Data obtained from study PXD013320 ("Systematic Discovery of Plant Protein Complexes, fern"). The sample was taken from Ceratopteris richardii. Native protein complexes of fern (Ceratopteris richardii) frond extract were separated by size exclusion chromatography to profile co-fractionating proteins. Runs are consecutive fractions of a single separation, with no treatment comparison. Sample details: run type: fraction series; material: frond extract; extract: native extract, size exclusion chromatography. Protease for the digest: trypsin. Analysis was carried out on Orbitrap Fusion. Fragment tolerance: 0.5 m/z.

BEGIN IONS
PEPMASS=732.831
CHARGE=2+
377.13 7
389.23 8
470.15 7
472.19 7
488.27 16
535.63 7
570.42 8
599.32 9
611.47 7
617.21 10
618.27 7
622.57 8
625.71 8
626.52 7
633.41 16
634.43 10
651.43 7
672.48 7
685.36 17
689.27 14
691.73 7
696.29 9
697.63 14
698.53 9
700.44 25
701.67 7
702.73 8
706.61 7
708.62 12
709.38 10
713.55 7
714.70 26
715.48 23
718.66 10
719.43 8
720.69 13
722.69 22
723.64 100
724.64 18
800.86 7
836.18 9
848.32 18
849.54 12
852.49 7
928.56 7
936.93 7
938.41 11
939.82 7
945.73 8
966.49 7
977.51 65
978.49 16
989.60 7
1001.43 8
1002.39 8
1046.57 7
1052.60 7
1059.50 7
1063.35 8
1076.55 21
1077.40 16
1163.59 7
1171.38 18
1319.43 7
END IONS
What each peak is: [(570.42, "y4"), (685.36, "y5 +D"), (848.32, "y6 +Y"), (977.51, "y7 +E"), (1076.55, "y8 +V"), (689.27, "y11++ +GDE"), (488.27, "b5"), (617.21, "b6 +E"), (1171.38, "b10"), (1059.50, "y8-NH3"), (470.15, "b5-H2O"), (599.32, "b6-H2O"), (389.23, "y3-H2O or b4"), (723.64, "parent-H2O++"), (978.49, "y7 13C"), (1077.40, "y8 13C")]
Possible sequences:
  SGDEVEYDYLFK: near certain
Molecular formula: C67H93N13O24 | Calculated mass: 1463.6456 Da | Explained intensity: 43% | Bond coverage: 7 of 11